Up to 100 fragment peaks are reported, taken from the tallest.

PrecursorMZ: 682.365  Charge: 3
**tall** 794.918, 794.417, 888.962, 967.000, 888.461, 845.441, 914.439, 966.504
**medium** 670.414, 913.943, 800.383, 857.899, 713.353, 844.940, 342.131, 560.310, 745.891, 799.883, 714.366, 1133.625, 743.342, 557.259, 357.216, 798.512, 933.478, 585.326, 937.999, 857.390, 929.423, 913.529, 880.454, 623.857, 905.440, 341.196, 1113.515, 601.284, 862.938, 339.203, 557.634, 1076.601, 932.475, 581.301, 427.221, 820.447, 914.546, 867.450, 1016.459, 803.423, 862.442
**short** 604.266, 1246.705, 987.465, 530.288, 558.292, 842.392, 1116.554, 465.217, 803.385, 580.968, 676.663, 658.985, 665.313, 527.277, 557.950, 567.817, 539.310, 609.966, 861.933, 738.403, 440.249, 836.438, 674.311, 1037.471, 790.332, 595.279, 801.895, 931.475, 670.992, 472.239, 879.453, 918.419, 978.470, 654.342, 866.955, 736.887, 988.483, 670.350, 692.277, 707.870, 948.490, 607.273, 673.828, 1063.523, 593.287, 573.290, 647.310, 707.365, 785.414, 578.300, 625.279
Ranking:
1. LGVSTPEDLGYDKPELALK, probability 0.65
2. IGVSTPEDLGYDKPELALK, probability 0.30
Leucine and isoleucine cannot be told apart here.
Precursor neutral mass: 2044.073 Da
What each peak is, taking the likeliest candidate:
  670.414 y(6)
  798.512 y(7)
  913.529 y(8)
  1076.601 y(9)
  1133.625 y(10)
  1246.705 y(11)
  623.857 y(11) 2+
  745.891 y(13) 2+
  794.417 y(14) 2+
  844.940 y(15) 2+
  888.461 y(16) 2+
  937.999 y(17) 2+
  966.504 y(18) 2+
  357.216 b(4)
  530.288 y(9)-NH3 2+
  736.887 y(13)-H2O 2+
  785.414 y(14)-H2O 2+
  836.438 y(15)-NH3 2+
  879.453 y(16)-H2O 2+
  339.203 b(4)-H2O
  440.249 b(5)-H2O
  342.131 int PED
  794.918 y(14) 2+ isotope
  888.962 y(16) 2+ isotope
  967.000 y(18) 2+ isotope

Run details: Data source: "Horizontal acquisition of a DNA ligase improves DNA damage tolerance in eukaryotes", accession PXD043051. Species: Adineta vaga. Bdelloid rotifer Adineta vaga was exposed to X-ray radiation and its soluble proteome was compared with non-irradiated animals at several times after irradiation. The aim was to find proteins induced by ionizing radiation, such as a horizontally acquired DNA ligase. Recorded for this sample: material: whole animal soluble protein extract. Protein cleavage by trypsin. Spectra from timsTOF Pro.